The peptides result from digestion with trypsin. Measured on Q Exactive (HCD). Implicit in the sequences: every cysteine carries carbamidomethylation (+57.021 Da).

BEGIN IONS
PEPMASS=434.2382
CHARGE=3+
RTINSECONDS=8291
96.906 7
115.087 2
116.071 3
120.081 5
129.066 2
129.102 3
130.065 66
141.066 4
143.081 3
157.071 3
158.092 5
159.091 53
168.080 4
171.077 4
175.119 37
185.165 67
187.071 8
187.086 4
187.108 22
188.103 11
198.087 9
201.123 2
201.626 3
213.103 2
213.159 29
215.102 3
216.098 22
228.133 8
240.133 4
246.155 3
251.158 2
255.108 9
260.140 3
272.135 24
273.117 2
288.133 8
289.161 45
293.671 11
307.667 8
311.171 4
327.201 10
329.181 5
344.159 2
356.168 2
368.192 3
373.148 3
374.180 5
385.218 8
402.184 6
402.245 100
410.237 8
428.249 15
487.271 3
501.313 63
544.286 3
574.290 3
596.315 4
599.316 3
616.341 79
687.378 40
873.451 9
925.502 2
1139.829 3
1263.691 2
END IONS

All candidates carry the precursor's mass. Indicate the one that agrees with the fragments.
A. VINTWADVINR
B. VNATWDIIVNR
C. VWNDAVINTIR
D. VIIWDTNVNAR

Select A (VINTWADVINR). Matched b and y ions by option: 12 for A, 4 for B, 1 for C and 3 for D.

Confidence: confident, 99%
Assignments:
y3 402.245
y5 616.341
a2 185.165
y4 501.313
immonium W 159.091
y2 289.161
y6 687.378
y1 175.119
b2 213.159
y2-NH3 272.135
internal DV-CO 187.108
internal NT 216.098
b4 428.249
internal NT-CO 188.103
b3 327.201
y7 873.451
internal NT-H2O 198.087
b4-H2O 410.237
y3-NH3 385.218
internal IN 228.133
internal AD 187.071
internal TW 288.133
y1-NH3 158.092
internal INT 329.181
internal INT-H2O 311.171
b5-H2O 596.315
internal WAD 373.148
internal TW-CO 260.140
y5-NH3 599.316
internal DV 215.102
y3++ 201.626
y4++ 251.158